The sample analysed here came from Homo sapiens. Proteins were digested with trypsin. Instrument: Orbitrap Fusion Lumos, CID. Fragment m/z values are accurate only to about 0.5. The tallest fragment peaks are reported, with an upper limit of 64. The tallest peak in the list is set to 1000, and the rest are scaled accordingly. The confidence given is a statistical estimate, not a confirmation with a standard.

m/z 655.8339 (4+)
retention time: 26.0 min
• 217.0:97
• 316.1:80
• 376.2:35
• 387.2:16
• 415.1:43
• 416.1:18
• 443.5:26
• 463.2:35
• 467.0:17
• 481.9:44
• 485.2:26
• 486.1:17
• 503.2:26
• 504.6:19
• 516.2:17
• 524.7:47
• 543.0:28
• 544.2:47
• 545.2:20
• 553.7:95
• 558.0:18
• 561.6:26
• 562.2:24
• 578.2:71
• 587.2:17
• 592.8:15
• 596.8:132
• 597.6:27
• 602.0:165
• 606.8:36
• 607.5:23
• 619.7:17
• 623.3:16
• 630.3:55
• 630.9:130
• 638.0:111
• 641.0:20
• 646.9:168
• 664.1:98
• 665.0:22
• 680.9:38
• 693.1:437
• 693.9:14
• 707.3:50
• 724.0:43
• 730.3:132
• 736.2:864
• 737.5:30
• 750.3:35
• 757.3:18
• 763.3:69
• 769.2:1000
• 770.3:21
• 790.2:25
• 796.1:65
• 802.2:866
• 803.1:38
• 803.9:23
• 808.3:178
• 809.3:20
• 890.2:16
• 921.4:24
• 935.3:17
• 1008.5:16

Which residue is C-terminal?
It is lysine (K).

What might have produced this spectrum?
1. SEVVESTTESQDK(+229.16)ENSHQK(+229.16) (confidence 99%)

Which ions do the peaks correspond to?
769.2 (y16^3+), 802.2 (y17^3+), 736.2 (y15^3+), 693.1 (y14^3+), 646.9 (b12^2+), 730.3 (y15-H2O^3+ or y15-NH3^3+), 596.8 (y11^3+), 664.1 (y13^3+), 217.0 (b2), 553.7 (y10^3+), 316.1 (b3), 544.2 (b5), 415.1 (b4), 376.2 (y1), 545.2 (b5 iso1)

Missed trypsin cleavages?
1 missed, following K13.

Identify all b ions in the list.
b2, b3, b4, b5 and b12.

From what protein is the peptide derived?
Telomere-associated protein RIF1 (RIF1, Q5UIP0), residues 1422 to 1440.

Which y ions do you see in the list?
y1, y10, y11, y13, y14, y15, y16 and y17.